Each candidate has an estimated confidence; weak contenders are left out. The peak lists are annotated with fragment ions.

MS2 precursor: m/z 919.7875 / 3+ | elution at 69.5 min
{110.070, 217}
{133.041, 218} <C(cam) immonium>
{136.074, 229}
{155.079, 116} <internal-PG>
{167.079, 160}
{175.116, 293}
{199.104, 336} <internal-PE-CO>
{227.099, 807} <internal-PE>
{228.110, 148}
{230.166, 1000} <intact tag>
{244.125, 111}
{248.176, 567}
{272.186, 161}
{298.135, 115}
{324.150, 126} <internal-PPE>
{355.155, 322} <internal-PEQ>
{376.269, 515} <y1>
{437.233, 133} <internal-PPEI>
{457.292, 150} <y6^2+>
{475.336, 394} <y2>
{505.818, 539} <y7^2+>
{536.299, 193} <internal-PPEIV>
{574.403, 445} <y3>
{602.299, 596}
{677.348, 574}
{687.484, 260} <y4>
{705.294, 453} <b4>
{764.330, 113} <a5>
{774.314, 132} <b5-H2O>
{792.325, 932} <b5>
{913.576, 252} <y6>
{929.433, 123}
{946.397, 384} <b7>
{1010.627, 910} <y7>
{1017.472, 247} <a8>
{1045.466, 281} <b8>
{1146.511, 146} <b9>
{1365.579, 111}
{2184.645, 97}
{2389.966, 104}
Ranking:
- (tmt)-DC(cam)AESPGVTSC(cam)PEQPPEIVVK(tmt) (very high)
Precursor mass error: -13.0 ppm | Explained intensity: 72% | Backbone bonds with an ion: 11 of 20 | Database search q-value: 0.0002 | Source protein: Microtubule-associated protein (Map4, A0A0G2JFH2) | Residues the ladder does not order: D1-E4, P6-G7, S10-Q14, P16-E17

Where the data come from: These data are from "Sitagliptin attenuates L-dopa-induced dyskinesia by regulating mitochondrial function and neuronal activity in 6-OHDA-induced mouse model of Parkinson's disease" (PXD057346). The sample is from Mus musculus. Sample details: run type: fraction series; material: striatum; mixed conditions: vehicle + L-dopa and sitagliptin + L-dopa; fraction: fraction 03. The peptides result from digestion with trypsin. MS instrument: Orbitrap Exploris 240 | fragmentation: HCD.